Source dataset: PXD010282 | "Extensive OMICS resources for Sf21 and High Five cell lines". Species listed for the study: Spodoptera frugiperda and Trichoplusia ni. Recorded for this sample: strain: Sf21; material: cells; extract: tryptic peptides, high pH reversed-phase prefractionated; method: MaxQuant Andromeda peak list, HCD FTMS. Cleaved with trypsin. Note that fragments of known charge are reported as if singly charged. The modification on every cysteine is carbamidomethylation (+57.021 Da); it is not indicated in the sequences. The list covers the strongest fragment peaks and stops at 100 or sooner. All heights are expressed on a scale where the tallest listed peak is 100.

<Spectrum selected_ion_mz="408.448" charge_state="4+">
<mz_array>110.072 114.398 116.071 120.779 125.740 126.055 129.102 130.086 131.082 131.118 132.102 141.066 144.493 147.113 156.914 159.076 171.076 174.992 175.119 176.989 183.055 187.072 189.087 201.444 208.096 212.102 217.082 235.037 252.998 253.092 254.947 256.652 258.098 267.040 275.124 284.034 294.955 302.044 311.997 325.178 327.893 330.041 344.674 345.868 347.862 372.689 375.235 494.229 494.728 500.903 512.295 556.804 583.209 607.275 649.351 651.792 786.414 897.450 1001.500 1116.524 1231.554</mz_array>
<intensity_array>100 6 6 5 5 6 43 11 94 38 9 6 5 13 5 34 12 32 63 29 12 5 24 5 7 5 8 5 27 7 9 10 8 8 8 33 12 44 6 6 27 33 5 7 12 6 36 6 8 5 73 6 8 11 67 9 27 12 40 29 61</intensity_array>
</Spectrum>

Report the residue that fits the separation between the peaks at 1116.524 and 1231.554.
The observed gap, 115.030, agrees with the residue mass of aspartate (D), 115.027.

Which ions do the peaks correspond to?
175.119 → y1 +R
375.235 → y3 +SL
512.295 → y4 +H
256.652 → y4++
649.351 → y5 +H
325.178 → y5++
786.414 → y6 +H
1001.500 → y8 +SQ
1116.524 → y9 +D
1231.554 → y10 +D
651.792 → y11++ +A
897.450 → y7-NH3
607.275 → y10-H2O++
131.082 → int(SA-CO)
141.066 → int(SA-H2O)
159.076 → int(SA)
187.072 → int(AD)
275.124 → int(HH)
110.072 → imm. H

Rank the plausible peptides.
LQSADDSQHHHSLR
Certainty: 0.99

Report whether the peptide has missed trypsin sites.
There are none.

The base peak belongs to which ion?
The ion at m/z 110.072 is imm. H, corresponding to the immonium ion of histidine.